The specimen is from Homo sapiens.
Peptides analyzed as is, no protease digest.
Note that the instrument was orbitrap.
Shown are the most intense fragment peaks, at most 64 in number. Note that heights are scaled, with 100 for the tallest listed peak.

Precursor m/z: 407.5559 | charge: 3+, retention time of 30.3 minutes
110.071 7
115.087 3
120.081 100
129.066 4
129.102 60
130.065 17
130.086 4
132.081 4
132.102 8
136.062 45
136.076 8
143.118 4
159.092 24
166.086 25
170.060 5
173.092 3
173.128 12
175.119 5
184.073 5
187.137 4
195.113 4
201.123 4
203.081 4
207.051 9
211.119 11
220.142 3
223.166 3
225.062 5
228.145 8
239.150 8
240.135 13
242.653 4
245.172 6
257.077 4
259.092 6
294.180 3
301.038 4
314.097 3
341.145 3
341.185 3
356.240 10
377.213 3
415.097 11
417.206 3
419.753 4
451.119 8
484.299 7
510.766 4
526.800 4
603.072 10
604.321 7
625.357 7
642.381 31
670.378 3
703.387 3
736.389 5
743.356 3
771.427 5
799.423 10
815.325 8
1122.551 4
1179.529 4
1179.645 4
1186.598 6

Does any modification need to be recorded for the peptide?
No, nothing to report.

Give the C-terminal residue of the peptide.
Phenylalanine, written F.

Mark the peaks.
166.09 y1 +F, 294.18 y2 +K, 228.15 b2 +AR, 356.24 b3 +K, 484.30 b4 +Q, 242.65 b4++, 670.38 b5 +W, 799.42 b6 +E, 211.12 b2-NH3, 642.38 a5, 771.43 a6, 120.08 immonium F, 159.09 immonium W

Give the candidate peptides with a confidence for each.
ARKQWEQKF, firm

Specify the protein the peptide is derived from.
Nuclear receptor corepressor 2 (NCOR2, Q9Y618), residues 290 to 298.

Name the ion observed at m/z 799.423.
The peak at m/z 799.423 is b6: the first 6 residues (ARKQWE), charge 1+.